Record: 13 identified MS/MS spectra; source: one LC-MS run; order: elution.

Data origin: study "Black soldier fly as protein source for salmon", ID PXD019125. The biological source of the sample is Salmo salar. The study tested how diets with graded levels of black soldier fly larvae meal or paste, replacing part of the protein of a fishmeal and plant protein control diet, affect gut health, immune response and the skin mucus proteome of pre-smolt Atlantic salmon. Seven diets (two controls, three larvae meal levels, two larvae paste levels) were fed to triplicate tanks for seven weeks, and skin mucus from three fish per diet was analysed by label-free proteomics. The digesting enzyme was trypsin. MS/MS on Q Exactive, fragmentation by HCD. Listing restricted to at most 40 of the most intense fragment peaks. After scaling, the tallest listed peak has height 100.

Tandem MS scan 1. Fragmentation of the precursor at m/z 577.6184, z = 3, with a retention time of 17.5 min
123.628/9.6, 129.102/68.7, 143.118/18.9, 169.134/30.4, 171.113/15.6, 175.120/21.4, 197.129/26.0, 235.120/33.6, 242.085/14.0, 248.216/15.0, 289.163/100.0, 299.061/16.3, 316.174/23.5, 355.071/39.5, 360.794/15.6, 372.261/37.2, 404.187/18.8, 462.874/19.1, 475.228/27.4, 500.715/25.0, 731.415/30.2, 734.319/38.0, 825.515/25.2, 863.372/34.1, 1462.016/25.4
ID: HPVAVLGGHEC(cam)VADGGR
Match confidence: firm, 99%
Peak identities: 175.120 (y1); 289.163 (y3); 404.187 (y4); 475.228 (y5); 734.319 (y7); 863.372 (y8); 500.715 (y9^2); 235.120 (b2); 731.415 (b8); 316.174 (b3-H2O); 143.118 (int(VA-CO)); 169.134 (int(PV-CO)); 171.113 (int(VA)); 197.129 (int(PV))

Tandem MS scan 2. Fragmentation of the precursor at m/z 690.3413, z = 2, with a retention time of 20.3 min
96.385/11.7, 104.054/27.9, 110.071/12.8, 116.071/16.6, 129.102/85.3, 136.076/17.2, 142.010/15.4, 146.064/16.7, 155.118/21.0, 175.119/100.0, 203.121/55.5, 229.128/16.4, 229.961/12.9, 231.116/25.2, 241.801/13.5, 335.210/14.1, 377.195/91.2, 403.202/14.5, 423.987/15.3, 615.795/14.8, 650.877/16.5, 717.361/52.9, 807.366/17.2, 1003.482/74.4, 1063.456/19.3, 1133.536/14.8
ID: VMVSRSEVDMAR
Match confidence: good, 90%
Peak identities: 175.119 (y1); 377.195 (y3); 807.366 (y7); 231.116 (b2); 1003.482 (b9); 229.128 (y2-NH3); 203.121 (a2); 104.054 (M immonium)

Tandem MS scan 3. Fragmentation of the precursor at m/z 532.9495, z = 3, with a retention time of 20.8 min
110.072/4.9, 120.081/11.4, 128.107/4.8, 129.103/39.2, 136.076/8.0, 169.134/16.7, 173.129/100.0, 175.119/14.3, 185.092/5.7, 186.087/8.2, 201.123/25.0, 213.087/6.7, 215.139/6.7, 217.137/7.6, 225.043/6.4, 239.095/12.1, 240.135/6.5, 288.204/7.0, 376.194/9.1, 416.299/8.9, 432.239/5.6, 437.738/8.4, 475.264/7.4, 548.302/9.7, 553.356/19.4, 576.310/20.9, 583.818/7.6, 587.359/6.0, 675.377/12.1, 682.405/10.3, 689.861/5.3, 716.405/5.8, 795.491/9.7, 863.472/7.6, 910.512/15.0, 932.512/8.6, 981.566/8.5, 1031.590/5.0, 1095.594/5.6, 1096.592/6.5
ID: SLETANADLEHKIR
Match confidence: firm, 99%
Peak identities: 175.119 (y1); 288.204 (y2); 416.299 (y3); 553.356 (y4); 682.405 (y5); 795.491 (y6); 910.512 (y7); 1095.594 (y9); 548.302 (y9^2); 583.818 (y10^2); 201.123 (b2); 689.861 (y12-H2O^2); 173.129 (a2); 186.087 (int(AN)); 110.072 (H immonium); 1096.592 (y9+i)

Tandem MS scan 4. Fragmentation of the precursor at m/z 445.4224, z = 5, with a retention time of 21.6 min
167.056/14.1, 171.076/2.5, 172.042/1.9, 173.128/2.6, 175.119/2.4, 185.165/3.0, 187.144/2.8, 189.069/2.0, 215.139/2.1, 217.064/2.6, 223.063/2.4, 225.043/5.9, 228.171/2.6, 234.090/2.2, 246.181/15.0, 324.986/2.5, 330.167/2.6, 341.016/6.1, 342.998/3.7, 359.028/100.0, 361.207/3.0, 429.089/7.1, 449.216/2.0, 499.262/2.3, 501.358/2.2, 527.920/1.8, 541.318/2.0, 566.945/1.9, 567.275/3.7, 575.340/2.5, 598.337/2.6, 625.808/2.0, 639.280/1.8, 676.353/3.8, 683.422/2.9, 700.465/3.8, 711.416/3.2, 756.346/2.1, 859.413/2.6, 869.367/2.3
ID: C(cam)TVLRDNLHTEGDHTLDVK
Match confidence: good, 90%
Peak identities: 246.181 (y2); 361.207 (y3); 575.340 (y5); 859.413 (b7); 756.346 (b13^2); 228.171 (y2-H2O); 234.090 (a2)

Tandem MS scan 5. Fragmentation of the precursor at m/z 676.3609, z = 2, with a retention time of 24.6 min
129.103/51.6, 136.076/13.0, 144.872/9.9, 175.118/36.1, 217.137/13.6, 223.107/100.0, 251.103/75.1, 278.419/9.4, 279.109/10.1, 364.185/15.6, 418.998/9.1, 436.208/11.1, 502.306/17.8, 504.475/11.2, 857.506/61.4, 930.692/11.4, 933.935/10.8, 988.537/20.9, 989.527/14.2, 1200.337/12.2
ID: SYLMNQLAQKR
Match confidence: firm, 99%
Peak identities: 175.118 (y1); 502.306 (y4); 857.506 (y7); 988.537 (y8); 251.103 (b2); 364.185 (b3); 223.107 (a2); 136.076 (Y immonium)

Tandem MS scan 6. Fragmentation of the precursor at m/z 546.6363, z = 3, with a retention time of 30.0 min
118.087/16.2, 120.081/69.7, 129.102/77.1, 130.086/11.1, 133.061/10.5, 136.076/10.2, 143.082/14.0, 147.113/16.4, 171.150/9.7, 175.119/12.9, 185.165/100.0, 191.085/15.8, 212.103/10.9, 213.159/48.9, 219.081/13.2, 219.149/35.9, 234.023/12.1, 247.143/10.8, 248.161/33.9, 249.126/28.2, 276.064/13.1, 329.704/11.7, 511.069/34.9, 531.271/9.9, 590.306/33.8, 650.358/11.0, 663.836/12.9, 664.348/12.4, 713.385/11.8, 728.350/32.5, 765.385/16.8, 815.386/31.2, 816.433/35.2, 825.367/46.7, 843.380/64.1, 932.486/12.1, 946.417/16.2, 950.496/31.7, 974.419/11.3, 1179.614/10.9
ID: IVVFTQGKDGTIMTK
Match confidence: firm, 99%
Peak identities: 147.113 (y1); 248.161 (y2); 650.358 (y6); 765.385 (y7); 950.496 (y9); 1179.614 (y11); 590.306 (y11^2); 663.836 (y12^2); 713.385 (y13^2); 213.159 (b2); 129.102 (y1-H2O); 130.086 (y1-NH3); 932.486 (y9-H2O); 531.271 (y10-NH3^2); 185.165 (a2); 219.149 (int(VF-CO)); 247.143 (int(VF)); 120.081 (F immonium)

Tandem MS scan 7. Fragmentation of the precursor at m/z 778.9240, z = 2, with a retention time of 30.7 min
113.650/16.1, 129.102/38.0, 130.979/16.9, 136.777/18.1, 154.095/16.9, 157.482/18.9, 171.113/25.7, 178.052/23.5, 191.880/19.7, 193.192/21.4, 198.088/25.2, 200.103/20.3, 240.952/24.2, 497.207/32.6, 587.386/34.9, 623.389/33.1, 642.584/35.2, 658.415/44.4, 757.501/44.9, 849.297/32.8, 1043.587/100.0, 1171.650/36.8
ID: VAQSQGNDVAVLVTR
Match confidence: good, 90%
Peak identities: 587.386 (y5); 658.415 (y6); 757.501 (y7); 1043.587 (y10); 1171.650 (y11); 171.113 (b2); 200.103 (int(AQ))

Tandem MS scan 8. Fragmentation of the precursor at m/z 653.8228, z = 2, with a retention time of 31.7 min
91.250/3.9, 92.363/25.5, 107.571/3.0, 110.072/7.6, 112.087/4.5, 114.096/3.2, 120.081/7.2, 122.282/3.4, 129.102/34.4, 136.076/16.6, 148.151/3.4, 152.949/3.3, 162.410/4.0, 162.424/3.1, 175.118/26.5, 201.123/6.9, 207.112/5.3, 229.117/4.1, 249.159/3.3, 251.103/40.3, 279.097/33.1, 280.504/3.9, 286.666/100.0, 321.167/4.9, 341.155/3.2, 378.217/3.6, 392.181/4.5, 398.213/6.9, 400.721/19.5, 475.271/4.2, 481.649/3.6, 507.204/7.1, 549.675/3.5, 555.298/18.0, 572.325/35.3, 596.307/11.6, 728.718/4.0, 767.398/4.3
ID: DYLDLDPSGRR
Match confidence: firm, 99%
Peak identities: 175.118 (y1); 475.271 (y4); 572.325 (y5); 286.666 (y5^2); 400.721 (y7^2); 596.307 (y10^2); 279.097 (b2); 392.181 (b3); 507.204 (b4); 555.298 (y5-NH3); 251.103 (a2); 201.123 (int(LD-CO)); 229.117 (int(LD)); 398.213 (int(PSGR)); 112.087 (R-NH3 immonium); 136.076 (Y immonium)

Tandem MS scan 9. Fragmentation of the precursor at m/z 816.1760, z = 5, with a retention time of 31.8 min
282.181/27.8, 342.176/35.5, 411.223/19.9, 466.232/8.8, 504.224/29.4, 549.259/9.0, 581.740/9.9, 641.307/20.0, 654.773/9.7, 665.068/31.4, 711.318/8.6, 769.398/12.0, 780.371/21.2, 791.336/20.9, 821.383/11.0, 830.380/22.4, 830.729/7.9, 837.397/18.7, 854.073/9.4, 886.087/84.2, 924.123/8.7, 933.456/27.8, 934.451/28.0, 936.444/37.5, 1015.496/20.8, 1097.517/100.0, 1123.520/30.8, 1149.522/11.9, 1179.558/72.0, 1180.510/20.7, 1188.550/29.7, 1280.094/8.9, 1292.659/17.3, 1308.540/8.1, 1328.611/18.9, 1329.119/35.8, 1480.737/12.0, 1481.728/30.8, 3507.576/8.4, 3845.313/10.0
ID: TC(cam)KNPSGTC(cam)SSQIPALEGC(cam)YPKC(cam)PSAKPYLEESTMK
Match confidence: good, 90%
Peak identities: 466.232 (y4); 837.397 (y7); 1097.517 (y9); 549.259 (y9^2); 1480.737 (y13); 933.456 (y16^2); 1123.520 (y19^2); 1280.094 (y22^2); 1328.611 (y23^2); 886.087 (y23^3); 504.224 (b4); 1308.540 (b12); 654.773 (b12^2); 711.318 (b13^2); 581.740 (b11-H2O^2); 282.181 (int(IPA)); 411.223 (int(PALE)); 641.307 (int(PKC(cam)PSA)); 1329.119 (y23^2+i)

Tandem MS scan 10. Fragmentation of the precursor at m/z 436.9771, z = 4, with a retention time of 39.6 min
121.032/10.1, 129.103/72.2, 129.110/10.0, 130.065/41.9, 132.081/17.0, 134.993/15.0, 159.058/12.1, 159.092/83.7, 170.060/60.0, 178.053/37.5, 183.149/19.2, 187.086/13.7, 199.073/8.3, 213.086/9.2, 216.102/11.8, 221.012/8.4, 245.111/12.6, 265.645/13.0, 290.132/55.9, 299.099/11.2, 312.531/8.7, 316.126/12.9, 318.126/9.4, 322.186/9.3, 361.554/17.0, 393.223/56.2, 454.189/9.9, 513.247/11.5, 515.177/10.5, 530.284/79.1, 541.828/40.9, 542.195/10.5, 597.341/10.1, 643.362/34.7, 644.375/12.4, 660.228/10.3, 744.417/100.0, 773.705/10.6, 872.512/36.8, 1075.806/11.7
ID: MWETDPLKTIHARF
Match confidence: firm, 99%
Peak identities: 322.186 (y2); 393.223 (y3); 530.284 (y4); 265.645 (y4^2); 643.362 (y5); 744.417 (y6); 872.512 (y7); 541.828 (y9^2); 361.554 (y9^3); 318.126 (b2); 290.132 (a2); 213.086 (int(DP)); 316.126 (int(WE)); 159.092 (W immonium)

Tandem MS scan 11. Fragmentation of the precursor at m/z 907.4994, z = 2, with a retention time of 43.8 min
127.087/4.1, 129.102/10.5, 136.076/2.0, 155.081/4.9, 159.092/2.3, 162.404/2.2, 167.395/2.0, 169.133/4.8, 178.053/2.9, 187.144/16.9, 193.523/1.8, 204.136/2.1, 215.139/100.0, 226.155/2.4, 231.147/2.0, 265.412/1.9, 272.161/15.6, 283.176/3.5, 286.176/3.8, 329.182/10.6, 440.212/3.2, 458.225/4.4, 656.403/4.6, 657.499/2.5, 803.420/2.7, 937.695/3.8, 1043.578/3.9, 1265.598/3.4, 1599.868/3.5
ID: TLAEKLGGSSVVTLEGGPV
Match confidence: good, 90%
Peak identities: 272.161 (y3); 329.182 (y4); 458.225 (y5); 215.139 (b2); 286.176 (b3); 656.403 (b6); 1043.578 (b11); 1599.868 (b17); 440.212 (y5-H2O); 187.144 (a2); 127.087 (int(GP-CO)); 155.081 (int(GP))

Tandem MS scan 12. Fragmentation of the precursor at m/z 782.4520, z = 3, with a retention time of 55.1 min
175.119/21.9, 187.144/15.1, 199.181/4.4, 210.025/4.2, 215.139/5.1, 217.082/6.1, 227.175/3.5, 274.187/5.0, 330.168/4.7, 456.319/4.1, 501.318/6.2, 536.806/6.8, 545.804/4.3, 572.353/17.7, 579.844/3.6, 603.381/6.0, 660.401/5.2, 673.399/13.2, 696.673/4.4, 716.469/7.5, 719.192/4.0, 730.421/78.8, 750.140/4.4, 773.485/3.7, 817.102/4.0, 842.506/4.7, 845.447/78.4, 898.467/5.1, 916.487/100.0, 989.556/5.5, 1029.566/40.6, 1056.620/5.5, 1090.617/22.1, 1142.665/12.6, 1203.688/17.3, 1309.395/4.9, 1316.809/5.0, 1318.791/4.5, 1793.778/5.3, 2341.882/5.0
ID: TIKLFLGTSELLLADGTAQVVR
Match confidence: firm, 99%
Peak identities: 175.119 (y1); 274.187 (y2); 501.318 (y4); 572.353 (y5); 673.399 (y6); 730.421 (y7); 845.447 (y8); 916.487 (y9); 1029.566 (y10); 1142.665 (y11); 215.139 (b2); 456.319 (b4); 603.381 (b5); 716.469 (b6); 773.485 (b7); 1090.617 (b10); 545.804 (b10^2); 1203.688 (b11); 898.467 (y9-H2O); 536.806 (b10-H2O^2); 187.144 (a2); 199.181 (int(LL-CO)); 217.082 (int(SE)); 227.175 (int(LL)); 330.168 (int(SEL))

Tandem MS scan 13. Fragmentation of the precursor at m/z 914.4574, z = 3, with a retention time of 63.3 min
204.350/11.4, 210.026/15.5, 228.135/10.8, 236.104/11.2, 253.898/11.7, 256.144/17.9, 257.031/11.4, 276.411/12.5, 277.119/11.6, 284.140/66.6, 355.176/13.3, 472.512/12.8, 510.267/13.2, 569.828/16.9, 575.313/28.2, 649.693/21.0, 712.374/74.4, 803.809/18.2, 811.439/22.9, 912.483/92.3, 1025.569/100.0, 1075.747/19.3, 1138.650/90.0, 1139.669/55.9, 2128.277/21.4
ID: TAPSPWAEMEFENIILTVHSDVVR
Match confidence: good, 90%
Peak identities: 575.313 (y5); 712.374 (y6); 811.439 (y7); 912.483 (y8); 1025.569 (y9); 1138.650 (y10); 569.828 (y10^2); 228.135 (int(NI)); 256.144 (int(PW-CO)); 277.119 (int(EF)); 284.140 (int(PW)); 355.176 (int(PWA))